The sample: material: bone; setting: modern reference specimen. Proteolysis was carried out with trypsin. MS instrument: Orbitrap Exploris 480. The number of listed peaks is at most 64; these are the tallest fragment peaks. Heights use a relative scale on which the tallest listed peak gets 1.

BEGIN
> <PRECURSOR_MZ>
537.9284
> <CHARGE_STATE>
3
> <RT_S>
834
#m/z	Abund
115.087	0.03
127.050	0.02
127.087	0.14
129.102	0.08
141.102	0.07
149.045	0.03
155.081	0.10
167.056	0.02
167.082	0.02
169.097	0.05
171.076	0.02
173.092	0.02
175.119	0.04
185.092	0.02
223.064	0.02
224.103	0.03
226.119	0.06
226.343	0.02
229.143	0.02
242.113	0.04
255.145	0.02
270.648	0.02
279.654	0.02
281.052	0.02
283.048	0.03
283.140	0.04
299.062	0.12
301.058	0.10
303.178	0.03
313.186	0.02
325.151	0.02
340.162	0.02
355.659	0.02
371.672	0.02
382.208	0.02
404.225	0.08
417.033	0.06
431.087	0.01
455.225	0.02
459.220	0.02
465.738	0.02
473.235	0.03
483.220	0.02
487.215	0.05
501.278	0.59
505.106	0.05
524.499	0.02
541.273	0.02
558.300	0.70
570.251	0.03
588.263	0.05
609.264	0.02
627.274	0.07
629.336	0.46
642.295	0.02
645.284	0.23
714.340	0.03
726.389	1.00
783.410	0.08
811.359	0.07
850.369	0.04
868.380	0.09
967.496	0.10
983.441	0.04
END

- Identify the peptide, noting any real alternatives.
  #1 GDKGETGPSGPAGPTGAR	secure, 99%

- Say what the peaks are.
  726.389 is y8 | 558.300 is y6 | 501.278 is y5 | 629.336 is y7 | 645.284 is b7 | 127.087 is int GP-CO | 155.081 is int GP | 967.496 is y11 | 868.380 is b10-H2O | 404.225 is y4 | 783.410 is y9 | 627.274 is b7-H2O | 141.102 is int PA-CO | 811.359 is b9-H2O | 226.119 is int GPA | 588.263 is b6 | 487.215 is b5 | 169.097 is int PA | 983.441 is b11 | 175.119 is y1 | 242.113 is int GPS | 283.140 is b3-H2O | 224.103 is int GPS-H2O | 303.178 is y3 | 570.251 is b6-H2O | 185.092 is int PS | 371.672 is b8²⁺ | 279.654 is y6²⁺ | 483.220 is b11-H2O²⁺ | 340.162 is b4-H2O | 270.648 is y6-H2O²⁺ | 167.082 is int PS-H2O | 541.273 is y6-NH3 | 459.220 is a5 | 171.076 is b4-NH3²⁺

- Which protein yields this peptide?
  Collagen type I alpha 1 chain (COL1A1, A0A8C6ABQ5, Marmota marmota), residues 769 to 786 (shared; other genes: 2).